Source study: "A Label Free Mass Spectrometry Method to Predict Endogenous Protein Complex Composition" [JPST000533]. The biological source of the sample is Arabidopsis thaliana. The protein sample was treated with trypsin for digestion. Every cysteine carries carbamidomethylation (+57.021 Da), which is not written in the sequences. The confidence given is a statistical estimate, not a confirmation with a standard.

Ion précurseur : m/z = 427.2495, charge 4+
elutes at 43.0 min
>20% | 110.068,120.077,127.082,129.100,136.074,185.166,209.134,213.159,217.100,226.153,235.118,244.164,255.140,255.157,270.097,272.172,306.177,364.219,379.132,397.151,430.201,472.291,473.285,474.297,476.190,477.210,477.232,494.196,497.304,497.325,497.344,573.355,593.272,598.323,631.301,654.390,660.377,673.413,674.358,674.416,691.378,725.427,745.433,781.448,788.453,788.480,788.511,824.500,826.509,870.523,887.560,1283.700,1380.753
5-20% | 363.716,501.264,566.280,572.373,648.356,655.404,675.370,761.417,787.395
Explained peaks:
  272.17 y2
  497.33 y4
  660.38 y5
  788.48 y6
  887.56 y7
  1283.70 y11
  1380.75 y12
  213.16 b2
  255.14 y2-NH3
  870.52 y7-NH3
  185.17 a2
  397.15 internal DGSH
  593.27 internal PDGSHV
  136.07 Imm-Y
Top candidate: VLLPDGSHVKYPKPR (very strong)
Modifications: none; Chemical formula: C79H128N22O20; Calculated mass: 1704.9675 Da; Precursor mass error: +0.8 ppm; Intensity explained: 30%; Backbone bonds with an ion: 8 of 14